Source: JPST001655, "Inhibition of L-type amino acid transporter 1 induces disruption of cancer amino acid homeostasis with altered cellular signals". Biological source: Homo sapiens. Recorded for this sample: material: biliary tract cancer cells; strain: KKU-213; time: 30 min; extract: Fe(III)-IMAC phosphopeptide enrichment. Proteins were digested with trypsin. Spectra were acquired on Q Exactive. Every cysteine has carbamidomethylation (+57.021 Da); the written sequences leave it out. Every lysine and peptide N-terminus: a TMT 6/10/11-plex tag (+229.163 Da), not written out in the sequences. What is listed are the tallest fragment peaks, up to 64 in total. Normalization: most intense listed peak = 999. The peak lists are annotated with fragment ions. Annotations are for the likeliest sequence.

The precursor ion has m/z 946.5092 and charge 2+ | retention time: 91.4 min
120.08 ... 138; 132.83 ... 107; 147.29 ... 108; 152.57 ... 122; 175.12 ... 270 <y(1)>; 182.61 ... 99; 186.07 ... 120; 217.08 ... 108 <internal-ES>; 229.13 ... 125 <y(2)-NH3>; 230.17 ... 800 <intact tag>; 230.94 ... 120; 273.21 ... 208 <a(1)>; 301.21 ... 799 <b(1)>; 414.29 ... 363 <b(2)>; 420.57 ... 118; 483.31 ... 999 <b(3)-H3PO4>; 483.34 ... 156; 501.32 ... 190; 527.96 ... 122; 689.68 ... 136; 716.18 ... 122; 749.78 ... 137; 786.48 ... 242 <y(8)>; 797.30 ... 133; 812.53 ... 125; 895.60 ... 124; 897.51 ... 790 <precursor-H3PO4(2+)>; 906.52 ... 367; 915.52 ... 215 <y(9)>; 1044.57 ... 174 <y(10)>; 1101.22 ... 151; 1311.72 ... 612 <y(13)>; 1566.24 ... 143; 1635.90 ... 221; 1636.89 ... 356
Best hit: ALS[+79.9663]PGLEESGLGLLAR (confidence 0.90)
PTMs: phosphorylation on S3 | Intensity explained: 63% | Cleavages seen: 7 of 15 | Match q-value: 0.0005 | Precursor neutral mass: 1891.004 Da | Order not shown by the fragments: P4-L6, S9-A15